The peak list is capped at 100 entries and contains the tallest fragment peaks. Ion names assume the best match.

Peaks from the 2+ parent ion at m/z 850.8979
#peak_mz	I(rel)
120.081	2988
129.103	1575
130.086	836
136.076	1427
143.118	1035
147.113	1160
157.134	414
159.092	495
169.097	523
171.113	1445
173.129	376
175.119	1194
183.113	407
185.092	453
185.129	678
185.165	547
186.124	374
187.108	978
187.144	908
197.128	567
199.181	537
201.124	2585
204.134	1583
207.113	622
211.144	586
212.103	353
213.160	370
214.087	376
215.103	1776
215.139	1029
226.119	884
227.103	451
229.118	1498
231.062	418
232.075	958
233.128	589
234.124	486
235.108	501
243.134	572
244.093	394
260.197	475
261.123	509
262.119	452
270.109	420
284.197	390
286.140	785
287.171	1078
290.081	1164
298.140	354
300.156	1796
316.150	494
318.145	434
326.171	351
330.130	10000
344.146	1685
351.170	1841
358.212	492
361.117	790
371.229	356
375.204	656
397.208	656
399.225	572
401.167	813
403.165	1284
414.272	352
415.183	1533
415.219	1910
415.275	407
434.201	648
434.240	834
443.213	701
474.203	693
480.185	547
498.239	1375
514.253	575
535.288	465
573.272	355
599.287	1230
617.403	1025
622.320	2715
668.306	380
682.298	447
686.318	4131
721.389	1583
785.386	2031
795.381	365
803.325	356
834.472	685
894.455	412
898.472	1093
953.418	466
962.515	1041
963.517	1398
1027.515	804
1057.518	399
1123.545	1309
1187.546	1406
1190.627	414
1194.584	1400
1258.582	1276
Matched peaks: y1 +K 147.11, y2 +G 204.13, y3 +M(+15.99) 351.17, y4 +F 498.24, y5 +T 599.29, y6 +S 686.32, y7 +V 785.39, y8 +L 898.47, y9 +E 1027.52, y10 +C(+57.02) 1187.55, y11 +A 1258.58, b2 +VD 215.10, b3 +D 330.13, b4 +I 443.21, b5 +A 514.25, b7 +C(+57.02)E 803.33, y1-H2O 129.10, y1-NH3 130.09, y2-H2O 186.12, y3-CH4SO 287.17, y4-CH4SO 434.24, y5-CH4SO 535.29, y6-CH4SO 622.32, y6-H2O 668.31, y7-CH4SO 721.39, y8-CH4SO 834.47, y9-CH4SO 963.52, y10-CH4SO 1123.55, y11-CH4SO 1194.58, a2 187.11, a4 415.22, int DIA 300.16, int DDI 344.15, int AC(+57.02)E 361.12, int C(+57.02)EL 403.17, int DDIA 415.18, int IAC(+57.02)E 474.20, Imm-F 120.08
Proposed peptide: VDDIAC(+57.02)ELVSTFM(+15.99)GK
Conf.: 0.99
PTMs: carbamidomethylation on C6 and oxidation on M13
Monoisotopic mass: 1699.7797 Da
Precursor error: +0.9 ppm
Bonds covered: 13 of 14
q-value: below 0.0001
Source protein: Formate acetyltransferase (pflB, B6EH58)
Organism: Aliivibrio salmonicida
Observed mass: 1699.781 Da

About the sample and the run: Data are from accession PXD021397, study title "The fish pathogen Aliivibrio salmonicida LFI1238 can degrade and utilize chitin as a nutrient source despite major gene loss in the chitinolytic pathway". The sample is from Aliivibrio salmonicida LFI1238. Sample details: strain: LFI1238; medium: minimal medium with 1% beta-chitin as sole carbon source; time: mid-exponential phase. The peptides come from proteins digested with trypsin. Fragmentation was carried out by HCD, with Q Exactive as the instrument.